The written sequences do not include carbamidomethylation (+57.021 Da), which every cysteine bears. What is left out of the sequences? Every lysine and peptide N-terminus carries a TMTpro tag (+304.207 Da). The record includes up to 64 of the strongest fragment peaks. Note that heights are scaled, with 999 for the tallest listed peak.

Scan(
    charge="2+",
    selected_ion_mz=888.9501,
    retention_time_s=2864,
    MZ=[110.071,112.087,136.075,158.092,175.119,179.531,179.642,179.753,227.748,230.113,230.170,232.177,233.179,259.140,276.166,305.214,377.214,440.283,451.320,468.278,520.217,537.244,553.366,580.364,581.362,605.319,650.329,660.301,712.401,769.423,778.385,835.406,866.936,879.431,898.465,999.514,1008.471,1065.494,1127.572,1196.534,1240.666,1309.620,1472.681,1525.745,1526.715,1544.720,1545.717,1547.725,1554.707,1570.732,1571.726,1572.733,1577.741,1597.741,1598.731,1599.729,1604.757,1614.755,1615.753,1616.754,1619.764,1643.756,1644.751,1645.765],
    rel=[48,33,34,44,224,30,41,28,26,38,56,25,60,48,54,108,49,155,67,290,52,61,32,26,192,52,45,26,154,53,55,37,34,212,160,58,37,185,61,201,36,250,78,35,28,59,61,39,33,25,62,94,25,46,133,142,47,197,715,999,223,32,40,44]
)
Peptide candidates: {"YLMGETQLCTTR": 0.99}
Intensity explained: 44% | Protein match: rRNA-processing protein UTP23 homolog (UTP23, Q9BRU9) | Location: 52-63 | Protein's organism: Homo sapiens | Order not shown by the fragments: none
Assigned peaks: 468.278 b1, 1309.620 y11, 175.119 y1, 879.431 y7, 1196.534 y10, 581.362 b2, 1065.494 y9, 898.465 b5, 440.283 a1, 712.401 b3, 305.214 tag ion, 1127.572 b7, 537.244 y4, 999.514 b6, 778.385 y6, 276.166 y2, 769.423 b4, 520.217 y4-NH3, 377.214 y3, 259.140 y2-NH3, 650.329 y5, 158.092 y1-NH3, 230.113 TQ internal, 1008.471 y8, 1240.666 b8, 136.075 imm(Y), 112.087 imm(R-NH3), 553.366 a2

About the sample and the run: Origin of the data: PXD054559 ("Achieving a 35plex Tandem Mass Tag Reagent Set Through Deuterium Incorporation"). Derived from Homo sapiens. Conditions of this sample: material: cells. Proteolytic enzyme: trypsin. Fragmentation method: HCD.